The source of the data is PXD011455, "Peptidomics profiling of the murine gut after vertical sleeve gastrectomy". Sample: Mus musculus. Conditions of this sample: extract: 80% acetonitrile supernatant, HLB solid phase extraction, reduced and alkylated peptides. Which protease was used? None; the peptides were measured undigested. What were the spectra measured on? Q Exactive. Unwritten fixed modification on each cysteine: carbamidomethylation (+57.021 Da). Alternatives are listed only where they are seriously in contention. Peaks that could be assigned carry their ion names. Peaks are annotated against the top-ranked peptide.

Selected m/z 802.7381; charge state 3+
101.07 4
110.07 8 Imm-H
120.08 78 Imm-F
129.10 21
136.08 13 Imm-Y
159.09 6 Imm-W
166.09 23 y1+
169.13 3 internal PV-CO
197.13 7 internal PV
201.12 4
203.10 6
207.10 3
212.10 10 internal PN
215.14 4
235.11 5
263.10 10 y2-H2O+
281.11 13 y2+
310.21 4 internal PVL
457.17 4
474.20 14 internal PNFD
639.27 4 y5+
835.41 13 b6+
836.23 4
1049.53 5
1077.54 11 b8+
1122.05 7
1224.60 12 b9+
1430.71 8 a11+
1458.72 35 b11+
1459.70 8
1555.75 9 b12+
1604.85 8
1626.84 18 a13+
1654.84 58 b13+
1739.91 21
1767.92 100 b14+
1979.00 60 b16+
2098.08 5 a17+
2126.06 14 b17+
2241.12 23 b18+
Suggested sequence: IRTYWDLEFPHPVLPNFDF
Conf.: confident, 98%
Explained intensity: 84%
Bonds covered: 10 of 18
Observed mass: 2405.192 Da
Order not shown by the fragments: I1-D6, L7-E8, P10-H11, P15-N16